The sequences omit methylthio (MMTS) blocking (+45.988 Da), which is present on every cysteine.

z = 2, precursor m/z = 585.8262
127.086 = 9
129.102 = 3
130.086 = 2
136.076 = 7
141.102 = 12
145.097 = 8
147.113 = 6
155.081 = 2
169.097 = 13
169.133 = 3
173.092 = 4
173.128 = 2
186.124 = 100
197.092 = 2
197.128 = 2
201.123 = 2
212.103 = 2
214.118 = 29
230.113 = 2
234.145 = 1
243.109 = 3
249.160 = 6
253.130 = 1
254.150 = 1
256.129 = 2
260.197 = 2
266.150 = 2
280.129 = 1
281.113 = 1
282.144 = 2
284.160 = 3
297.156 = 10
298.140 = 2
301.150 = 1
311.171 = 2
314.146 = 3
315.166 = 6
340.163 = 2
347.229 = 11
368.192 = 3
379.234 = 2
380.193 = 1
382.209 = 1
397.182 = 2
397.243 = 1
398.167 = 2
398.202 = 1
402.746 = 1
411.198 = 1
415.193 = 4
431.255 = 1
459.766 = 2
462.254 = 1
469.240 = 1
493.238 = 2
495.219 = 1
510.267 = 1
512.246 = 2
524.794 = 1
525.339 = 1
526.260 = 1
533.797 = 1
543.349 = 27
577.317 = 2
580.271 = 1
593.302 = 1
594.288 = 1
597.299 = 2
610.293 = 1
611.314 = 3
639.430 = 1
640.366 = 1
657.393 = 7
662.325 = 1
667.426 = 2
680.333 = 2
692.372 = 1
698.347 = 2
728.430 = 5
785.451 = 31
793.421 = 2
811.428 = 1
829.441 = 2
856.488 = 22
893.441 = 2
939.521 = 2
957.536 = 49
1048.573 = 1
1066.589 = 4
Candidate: NVTAGANPVSIK (secure, 99%)
Modifications: none; Formula: C50H87N15O17; Theoretical neutral mass: 1169.6404 Da; Intensity explained: 77%; Backbone bonds with an ion: 9 of 11; Species: Marchantia polymorpha; Measured neutral mass: 1169.638 Da; Residues the ladder does not order: N1-V2, P8-V9
Labelled peaks:
y1 147.113
y2 260.197
y3 347.229
y5 543.349
y6 657.393
y7 728.430
y8 785.451
y9 856.488
y10 957.536
b2 214.118
b3 315.166
y1-18 129.102
y1-17 130.086
y5-18 525.339
y6-17 640.366
y10-18 939.521
b2-17 197.092
b3-18 297.156
b3-17 298.140
b4-18 368.192
b7-18 610.293
b10-18 893.441
a2 186.124
prec-17^2 577.317
internal TA-28 145.097
internal TA-18 155.081
internal PV-28 169.133
internal TA 173.092
internal VT-28 173.128
internal PV 197.128
internal VT 201.123
internal NP 212.103
internal TAG 230.113
internal GAN 243.109
internal PVS-18 266.150
internal PVS 284.160
internal TAGA 301.150
internal NPV 311.171
internal AGAN 314.146
internal GANP 340.163
internal ANPV 382.209
internal PVSI 397.243
internal NPVS 398.202

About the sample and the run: The biological material was derived from Marchantia polymorpha. Proteolytic enzyme: trypsin. Data were collected with HCD fragmentation on Orbitrap Exploris 480.